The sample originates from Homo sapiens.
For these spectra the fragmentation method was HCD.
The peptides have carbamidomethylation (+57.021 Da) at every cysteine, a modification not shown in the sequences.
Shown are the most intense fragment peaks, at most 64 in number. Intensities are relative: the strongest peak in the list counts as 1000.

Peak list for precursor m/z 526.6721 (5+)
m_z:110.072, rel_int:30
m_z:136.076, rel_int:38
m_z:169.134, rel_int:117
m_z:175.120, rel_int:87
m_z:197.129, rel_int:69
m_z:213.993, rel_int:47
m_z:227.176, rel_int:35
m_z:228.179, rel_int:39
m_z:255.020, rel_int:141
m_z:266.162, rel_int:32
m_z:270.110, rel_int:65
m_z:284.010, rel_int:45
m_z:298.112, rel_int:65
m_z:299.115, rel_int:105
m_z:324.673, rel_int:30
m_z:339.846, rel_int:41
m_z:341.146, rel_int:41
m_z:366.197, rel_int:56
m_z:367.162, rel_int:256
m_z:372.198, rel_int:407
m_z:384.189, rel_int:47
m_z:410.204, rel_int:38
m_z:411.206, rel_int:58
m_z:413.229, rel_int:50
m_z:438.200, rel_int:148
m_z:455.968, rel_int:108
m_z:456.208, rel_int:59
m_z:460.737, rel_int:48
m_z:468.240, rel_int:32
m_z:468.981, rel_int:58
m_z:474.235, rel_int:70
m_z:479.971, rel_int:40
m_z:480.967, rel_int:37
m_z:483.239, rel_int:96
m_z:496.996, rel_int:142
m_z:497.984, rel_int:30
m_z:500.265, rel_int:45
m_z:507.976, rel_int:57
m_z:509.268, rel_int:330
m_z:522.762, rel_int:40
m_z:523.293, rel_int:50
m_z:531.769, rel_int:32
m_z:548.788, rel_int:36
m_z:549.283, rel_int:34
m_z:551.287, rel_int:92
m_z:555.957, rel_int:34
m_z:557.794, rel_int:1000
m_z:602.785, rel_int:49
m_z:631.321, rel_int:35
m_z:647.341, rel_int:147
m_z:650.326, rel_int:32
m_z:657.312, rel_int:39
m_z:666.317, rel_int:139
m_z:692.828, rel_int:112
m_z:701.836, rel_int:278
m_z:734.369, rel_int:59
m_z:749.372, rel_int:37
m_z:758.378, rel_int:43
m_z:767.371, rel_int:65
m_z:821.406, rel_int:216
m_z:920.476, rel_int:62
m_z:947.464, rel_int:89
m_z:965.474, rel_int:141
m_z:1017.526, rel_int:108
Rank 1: KHSPTSEPTPPGDALPPVSSPHTHR, 99%
Modified residues: none
Theoretical neutral mass: 2628.3045 Da
Explained intensity: 77%
Cleavages seen: 14 of 24
Protein match: Epidermal growth factor receptor kinase substrate 8-like protein 2 (EPS8L2, Q9H6S3)
Residues: 461-485
Organism: Homo sapiens
Peak assignments: 110.07: imm(H); 169.13: internal PV-28; 175.12: y1; 197.13: internal PV; 266.16: b2; 270.11: internal PGD; 339.85: y9^3; 341.15: internal PGDA; 367.16: internal PPGD; 372.20: y10^3; 384.19: b7^2; 411.21: y7^2; 413.23: y3; 438.20: internal PPGDA; 460.74: y8^2; 474.24: b9-18^2; 483.24: b9^2; 500.27: y9-18^2; 509.27: y9^2; 522.76: b10-18^2; 531.77: b10^2; 548.79: y10-18^2; 549.28: y10-17^2; 551.29: internal PPGDAL; 557.79: y10^2; 647.34: y5; 657.31: b13-18^2; 666.32: b13^2; 692.83: b14-18^2; 701.84: b14^2; 734.37: y6; 758.38: b15^2; 767.37: b7; 821.41: y7; 920.48: y8; 947.46: b9-18; 965.47: b9; 1017.53: y9